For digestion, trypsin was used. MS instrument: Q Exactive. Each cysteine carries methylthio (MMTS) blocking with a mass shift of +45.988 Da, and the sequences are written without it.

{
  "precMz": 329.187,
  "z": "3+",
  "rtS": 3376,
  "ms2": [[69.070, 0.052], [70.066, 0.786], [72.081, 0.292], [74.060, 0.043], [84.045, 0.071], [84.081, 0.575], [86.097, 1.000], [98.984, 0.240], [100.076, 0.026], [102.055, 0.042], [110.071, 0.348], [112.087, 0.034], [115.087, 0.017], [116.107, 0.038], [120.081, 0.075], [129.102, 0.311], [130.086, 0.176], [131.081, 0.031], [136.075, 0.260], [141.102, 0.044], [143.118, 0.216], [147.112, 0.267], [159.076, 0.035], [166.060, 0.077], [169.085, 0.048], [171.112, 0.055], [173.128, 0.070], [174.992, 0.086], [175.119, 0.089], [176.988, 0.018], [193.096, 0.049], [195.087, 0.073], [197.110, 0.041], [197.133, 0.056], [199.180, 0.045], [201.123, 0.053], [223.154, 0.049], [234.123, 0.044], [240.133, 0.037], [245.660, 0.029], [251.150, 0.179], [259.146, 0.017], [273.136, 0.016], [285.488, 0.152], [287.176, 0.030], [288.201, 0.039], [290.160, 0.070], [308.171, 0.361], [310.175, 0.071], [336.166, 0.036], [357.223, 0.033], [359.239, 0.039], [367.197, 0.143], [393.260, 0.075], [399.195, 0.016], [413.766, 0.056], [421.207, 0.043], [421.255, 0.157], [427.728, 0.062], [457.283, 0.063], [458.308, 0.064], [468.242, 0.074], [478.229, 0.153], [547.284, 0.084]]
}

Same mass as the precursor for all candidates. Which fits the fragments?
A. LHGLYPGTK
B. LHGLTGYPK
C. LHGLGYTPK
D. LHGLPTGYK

Candidate D: LHGLPTGYK. Compare the matched b and y ions: 5 for A, 5 for B, 5 for C and 8 for D.

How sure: firm, 99%
Identified fragments: 86.097 -> imm(L/I), 70.066 -> imm(P), 84.081 -> imm(K-NH3), 308.171 -> b3, 110.071 -> imm(H), 129.102 -> y1-H2O, 147.112 -> y1, 136.075 -> imm(Y), 143.118 -> internal GL-CO, 251.150 -> b2, 130.086 -> y1-NH3, 421.255 -> b4, 367.197 -> y3, 547.284 -> y5-H2O, 393.260 -> a4, 468.242 -> y4, 195.087 -> internal HG, 310.175 -> y2, 290.160 -> b3-H2O, 427.728 -> y8-H2O(2+), 171.112 -> internal GL, 223.154 -> a2, 74.060 -> y1(2+), 159.076 -> internal TG, 131.081 -> internal TG-CO